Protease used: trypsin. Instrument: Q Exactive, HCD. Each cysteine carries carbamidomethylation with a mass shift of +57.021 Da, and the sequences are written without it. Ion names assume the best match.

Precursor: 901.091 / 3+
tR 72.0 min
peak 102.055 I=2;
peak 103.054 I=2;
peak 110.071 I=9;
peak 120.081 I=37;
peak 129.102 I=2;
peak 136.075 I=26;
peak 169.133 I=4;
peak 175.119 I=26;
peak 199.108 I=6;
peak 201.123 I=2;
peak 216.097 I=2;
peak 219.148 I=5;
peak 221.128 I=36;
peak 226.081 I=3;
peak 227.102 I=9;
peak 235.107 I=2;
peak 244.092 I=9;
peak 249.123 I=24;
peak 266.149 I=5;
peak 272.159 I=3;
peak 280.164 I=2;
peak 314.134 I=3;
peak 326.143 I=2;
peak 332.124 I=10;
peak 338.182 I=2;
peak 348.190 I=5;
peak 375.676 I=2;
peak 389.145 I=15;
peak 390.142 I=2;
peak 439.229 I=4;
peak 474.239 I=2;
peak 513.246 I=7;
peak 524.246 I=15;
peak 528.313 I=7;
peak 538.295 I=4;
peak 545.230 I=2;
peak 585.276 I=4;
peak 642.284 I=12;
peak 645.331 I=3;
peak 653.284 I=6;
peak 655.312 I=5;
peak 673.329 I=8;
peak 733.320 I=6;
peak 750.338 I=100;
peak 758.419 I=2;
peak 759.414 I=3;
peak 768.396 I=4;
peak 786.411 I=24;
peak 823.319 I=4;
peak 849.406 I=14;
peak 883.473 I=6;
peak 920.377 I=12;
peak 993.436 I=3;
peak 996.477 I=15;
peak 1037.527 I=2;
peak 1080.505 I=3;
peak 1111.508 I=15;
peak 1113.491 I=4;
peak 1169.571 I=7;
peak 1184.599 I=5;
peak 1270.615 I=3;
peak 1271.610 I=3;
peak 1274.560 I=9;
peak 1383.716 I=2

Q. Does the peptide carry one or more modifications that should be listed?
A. Modifications to report: none.

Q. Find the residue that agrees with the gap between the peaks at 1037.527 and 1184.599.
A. Observed difference: 147.072. Matching residue: phenylalanine (F). Residue mass: 147.068.

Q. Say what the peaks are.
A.
- y1 +R, 175.119
- y4 +SFD, 524.246
- y5 +E, 653.284
- y6 +P, 750.338
- y6++, 375.676
- y7 +V, 849.406
- y8 +F, 996.477
- y9 +D, 1111.508
- y10 +Y, 1274.560
- b2 +TF, 249.123
- b3 +V, 348.190
- b6 +TSH, 673.329
- b7 +L, 786.411
- b8 +P, 883.473
- b10 +PG, 1037.527
- b11 +F, 1184.599
- y6-NH3, 733.320
- b6-H2O, 655.312
- b7-H2O, 768.396
- b19-H2O++, 1080.505
- a2, 221.128
- a6, 645.331
- a7, 758.419
- int(PE-CO), 199.108
- int(VT), 201.123
- int(NE-CO), 216.097
- int(NE-H2O), 226.081
- int(PE), 227.102
- int(SF), 235.107
- int(NE), 244.092
- int(PES), 314.134
- int(TSH), 326.143
- int(SHL), 338.182
- int(TSHL), 439.229
- int(PPGFN), 513.246
- int(PGFNE), 545.230
- int(PPGFNE), 642.284
- imm E, 102.055
- imm H, 110.071
- imm F, 120.081
- imm Y, 136.075

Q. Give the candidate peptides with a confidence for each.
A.
* TFVTSHLPPGFNEYDFVPESFDR [secure]

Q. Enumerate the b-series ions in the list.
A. b2, b3, b6, b7, b8, b10 and b11.

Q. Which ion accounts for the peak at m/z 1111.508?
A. m/z 1111.508: y9, the last 9 residues (DFVPESFDR), charge 1+.

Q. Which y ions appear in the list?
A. y1, y4, y5, y6, y7, y8, y9 and y10.